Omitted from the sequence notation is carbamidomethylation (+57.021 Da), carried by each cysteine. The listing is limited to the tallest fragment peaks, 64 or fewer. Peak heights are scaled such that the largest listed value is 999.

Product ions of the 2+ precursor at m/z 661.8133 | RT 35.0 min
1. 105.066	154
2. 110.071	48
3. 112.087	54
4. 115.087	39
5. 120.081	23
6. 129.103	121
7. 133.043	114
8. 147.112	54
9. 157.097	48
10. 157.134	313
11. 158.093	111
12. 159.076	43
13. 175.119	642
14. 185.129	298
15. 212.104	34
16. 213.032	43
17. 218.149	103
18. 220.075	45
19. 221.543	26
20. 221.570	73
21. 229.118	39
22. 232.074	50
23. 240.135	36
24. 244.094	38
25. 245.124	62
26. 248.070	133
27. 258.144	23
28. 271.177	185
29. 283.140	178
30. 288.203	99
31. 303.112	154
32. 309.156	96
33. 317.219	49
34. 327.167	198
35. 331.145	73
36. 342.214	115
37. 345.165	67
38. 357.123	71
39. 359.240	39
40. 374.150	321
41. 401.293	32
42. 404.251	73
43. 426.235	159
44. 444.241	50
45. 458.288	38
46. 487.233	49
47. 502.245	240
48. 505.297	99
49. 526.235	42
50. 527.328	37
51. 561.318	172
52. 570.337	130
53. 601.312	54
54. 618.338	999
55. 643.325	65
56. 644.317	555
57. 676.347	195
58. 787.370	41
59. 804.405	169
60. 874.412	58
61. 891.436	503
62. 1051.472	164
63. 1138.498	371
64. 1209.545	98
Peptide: LASCSQDCLIR
Match confidence: very strong
PTMs: only the fixed ones | Calculated monoisotopic mass: 1321.6119 Da | Intensity explained: 42% | Bonds covered: 10 of 10 | Measured neutral mass: 1321.612 Da | Order not shown by the fragments: none
Interpreted peaks: 175.119 y(1), 891.436 y(7), 1138.498 y(9), 157.134 a(2), 185.129 b(2), 676.347 y(5), 271.177 y(2)-NH3, 561.318 y(4), 804.405 y(6), 1051.472 y(8), 133.043 immonium C(cam), 158.093 y(1)-NH3, 288.203 y(2), 1209.545 y(10), 874.412 y(7)-NH3, 112.087 immonium R-NH3, 526.235 y(8)(2+), 787.370 y(6)-NH3, 401.293 y(3)

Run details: The sample was taken from Homo sapiens. Recorded for this sample: material: liver tissue; method: LC-MS/MS, Q Exactive HF. Fragmented by HCD.